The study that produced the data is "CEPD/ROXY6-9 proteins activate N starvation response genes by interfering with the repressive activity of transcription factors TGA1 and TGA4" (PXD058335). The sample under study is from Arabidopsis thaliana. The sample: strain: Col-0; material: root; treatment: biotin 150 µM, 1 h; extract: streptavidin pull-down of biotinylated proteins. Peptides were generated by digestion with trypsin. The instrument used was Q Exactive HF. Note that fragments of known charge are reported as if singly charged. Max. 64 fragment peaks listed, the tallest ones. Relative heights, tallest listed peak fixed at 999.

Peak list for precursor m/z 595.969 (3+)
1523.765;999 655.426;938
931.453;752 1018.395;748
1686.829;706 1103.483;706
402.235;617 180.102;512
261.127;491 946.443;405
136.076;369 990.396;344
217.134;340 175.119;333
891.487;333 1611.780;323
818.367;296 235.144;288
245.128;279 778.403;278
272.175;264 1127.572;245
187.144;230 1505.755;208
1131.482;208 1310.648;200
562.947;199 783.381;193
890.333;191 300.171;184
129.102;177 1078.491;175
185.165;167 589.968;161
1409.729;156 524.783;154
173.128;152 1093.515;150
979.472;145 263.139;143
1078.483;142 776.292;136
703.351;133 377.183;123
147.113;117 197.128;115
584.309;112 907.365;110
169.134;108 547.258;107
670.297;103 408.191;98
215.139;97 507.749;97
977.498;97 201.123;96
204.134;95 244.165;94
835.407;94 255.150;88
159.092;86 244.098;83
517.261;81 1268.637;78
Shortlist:
  VYNVFDNQLPAALKR plus a calcium ion in place of two protons (+37.947 Da), site not determined	90%
Explained peaks:
immonium Y 136.076
y1 175.119
a2 235.144
b2-H2O 245.128
b2 263.139
b3 377.183
y14+++ 562.947
precursor-H2O+++ 589.968
y6 655.426
b6 776.292
y14-NH3++ 835.407
b7 890.333
a8 990.396
b8 1018.395
a9 1103.483
b9 1131.482
y11 1310.648
y12 1409.729
y13-H2O 1505.755
y13 1523.765
b14 1611.780
y14 1686.829